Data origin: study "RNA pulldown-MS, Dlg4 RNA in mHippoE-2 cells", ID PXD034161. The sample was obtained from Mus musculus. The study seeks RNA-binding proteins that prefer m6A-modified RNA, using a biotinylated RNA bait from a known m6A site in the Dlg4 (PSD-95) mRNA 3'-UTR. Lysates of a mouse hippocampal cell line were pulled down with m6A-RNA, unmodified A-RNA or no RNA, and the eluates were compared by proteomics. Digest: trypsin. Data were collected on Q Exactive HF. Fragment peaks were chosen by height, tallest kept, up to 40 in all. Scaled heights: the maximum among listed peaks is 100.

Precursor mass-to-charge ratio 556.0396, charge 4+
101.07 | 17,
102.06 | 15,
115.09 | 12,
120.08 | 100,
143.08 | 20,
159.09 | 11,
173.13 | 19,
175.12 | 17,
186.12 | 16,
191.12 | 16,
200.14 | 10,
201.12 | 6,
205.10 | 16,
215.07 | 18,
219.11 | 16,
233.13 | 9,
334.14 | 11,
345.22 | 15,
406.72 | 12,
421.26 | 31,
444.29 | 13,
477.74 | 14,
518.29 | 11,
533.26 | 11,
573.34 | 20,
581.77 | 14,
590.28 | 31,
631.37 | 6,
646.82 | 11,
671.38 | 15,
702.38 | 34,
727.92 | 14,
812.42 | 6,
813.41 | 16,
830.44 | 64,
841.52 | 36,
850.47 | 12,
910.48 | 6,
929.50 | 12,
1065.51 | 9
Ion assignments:
m/z 175.12: y1 +R
m/z 345.22: y3 +VA
m/z 444.29: y4 +V
m/z 573.34: y5 +E
m/z 702.38: y6 +E
m/z 830.44: y7 +Q
m/z 929.50: y8 +V
m/z 219.11: b2 +FA
m/z 1065.51: b11
m/z 533.26: b11^2
m/z 590.28: b12^2 +N
m/z 646.82: b13^2 +L
m/z 812.42: y7-H2O
m/z 813.41: y7-NH3
m/z 406.72: y7-H2O^2
m/z 581.77: b12-NH3^2
m/z 191.12: a2
m/z 101.07: immonium Q
m/z 102.06: immonium E
m/z 120.08: immonium F
Top hit: FAGAHLGPEGQNLVQEEVVAR
Estimated confidence: 99%
Elemental formula: C97H153N29O31 | Calculated monoisotopic mass: 2220.1287 Da | Cleavages seen: 10 of 20